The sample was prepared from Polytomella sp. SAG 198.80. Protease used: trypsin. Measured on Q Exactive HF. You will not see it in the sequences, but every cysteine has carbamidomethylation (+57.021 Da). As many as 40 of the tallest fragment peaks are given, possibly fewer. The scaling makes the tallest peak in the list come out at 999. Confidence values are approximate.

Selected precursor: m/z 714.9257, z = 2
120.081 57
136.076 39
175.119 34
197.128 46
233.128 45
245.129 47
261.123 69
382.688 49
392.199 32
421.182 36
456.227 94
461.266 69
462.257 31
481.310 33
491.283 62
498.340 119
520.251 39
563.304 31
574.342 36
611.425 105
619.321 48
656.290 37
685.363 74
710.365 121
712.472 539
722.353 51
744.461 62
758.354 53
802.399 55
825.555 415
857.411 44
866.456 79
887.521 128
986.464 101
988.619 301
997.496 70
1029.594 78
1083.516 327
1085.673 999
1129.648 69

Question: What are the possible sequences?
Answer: LTEPYITLPLLR (confident, 99%)

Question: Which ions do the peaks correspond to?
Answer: 175.119 -> y(1), 498.340 -> y(4), 611.425 -> y(5), 712.472 -> y(6), 825.555 -> y(7), 988.619 -> y(8), 1085.673 -> y(9), 481.310 -> y(4)-NH3, 197.128 -> b(2)-H2O, 233.128 -> int. PY-CO, 261.123 -> int. PY, 136.076 -> immonium Y

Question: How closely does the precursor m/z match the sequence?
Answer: The calculated m/z equals 714.9267; accordingly, the error equals -1.4 ppm.